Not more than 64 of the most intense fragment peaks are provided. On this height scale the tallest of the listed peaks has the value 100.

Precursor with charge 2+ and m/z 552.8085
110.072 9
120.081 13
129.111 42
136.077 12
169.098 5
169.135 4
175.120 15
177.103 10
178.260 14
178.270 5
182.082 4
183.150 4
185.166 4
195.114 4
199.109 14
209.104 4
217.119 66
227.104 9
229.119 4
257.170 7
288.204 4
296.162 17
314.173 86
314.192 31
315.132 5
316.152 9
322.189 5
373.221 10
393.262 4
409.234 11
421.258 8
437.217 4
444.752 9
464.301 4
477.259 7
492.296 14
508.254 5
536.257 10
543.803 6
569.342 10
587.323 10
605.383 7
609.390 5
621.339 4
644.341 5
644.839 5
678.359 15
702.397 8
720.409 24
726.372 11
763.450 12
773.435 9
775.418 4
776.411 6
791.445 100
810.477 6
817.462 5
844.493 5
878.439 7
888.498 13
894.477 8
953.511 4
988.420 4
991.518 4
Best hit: GILHALDAPPT (confidence 0.99)
PTMs: none | Calculated mass: 1103.5975 Da | Cleavages seen: 6 of 10 | Protein's organism: Rhizobium etli
Labelled peaks:
- 217.119: y2
- 314.173: y3
- 421.258: b4
- 492.296: b5
- 605.383: b6
- 720.409: b7
- 791.445: b8
- 888.498: b9
- 444.752: b9^2
- 199.109: y2-H2O
- 296.162: y3-H2O
- 702.397: b7-H2O
- 773.435: b8-H2O
- 393.262: a4
- 464.301: a5
- 763.450: a8
- 543.803: precursor-H2O^2
- 169.098: internal AP
- 195.114: internal PP
- 209.104: internal HA
- 229.119: internal LD
- 322.189: internal LHA
- 437.217: internal HALD
- 110.072: H immonium

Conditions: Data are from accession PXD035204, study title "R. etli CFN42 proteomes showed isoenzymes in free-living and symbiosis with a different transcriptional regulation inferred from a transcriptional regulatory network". The sample is from Rhizobium etli CFN 42. Protease: trypsin. The instrument in this experiment was LTQ; ions were fragmented by HCD.